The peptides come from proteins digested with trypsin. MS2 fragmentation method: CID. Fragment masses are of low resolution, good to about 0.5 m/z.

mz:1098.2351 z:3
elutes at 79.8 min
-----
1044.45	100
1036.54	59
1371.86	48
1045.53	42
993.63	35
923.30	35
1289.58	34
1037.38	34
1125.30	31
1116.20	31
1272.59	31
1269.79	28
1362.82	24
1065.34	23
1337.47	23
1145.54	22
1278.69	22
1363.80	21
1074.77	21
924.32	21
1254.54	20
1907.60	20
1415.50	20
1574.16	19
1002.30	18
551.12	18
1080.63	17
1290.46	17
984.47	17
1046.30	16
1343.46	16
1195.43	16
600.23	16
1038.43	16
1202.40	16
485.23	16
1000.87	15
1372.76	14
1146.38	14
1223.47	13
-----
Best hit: RLADTSVETGSPIVLEATYSGTPPISVSWMK 0.90
Formula: C146H234N36O48S
Calculated monoisotopic mass: 3291.6697 Da
Error: +4.2 ppm
Share of listed intensity explained: 58%
Bond coverage: 7 of 30
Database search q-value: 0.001
Observed mass: 3291.683 Da
Peak identities: 551.12 (y4), 1044.45 (y9), 1145.54 (y10), 1289.58 (y12), 1074.77 (b21 2+), 1125.30 (b22 2+), 1278.69 (b25 2+), 1371.86 (b27 2+), 1415.50 (b28 2+), 1574.16 (b30 2+), 1272.59 (y12-NH3), 993.63 (b19-H2O 2+), 1116.20 (b22-H2O 2+), 1269.79 (b25-H2O 2+), 1362.82 (b27-H2O 2+), 1002.30 (b19 2+ or a10), 1202.40 (y11 or y23-H2O 2+), 1045.53 (y9 iso1), 1146.38 (y10 iso1), 1290.46 (y12 iso1)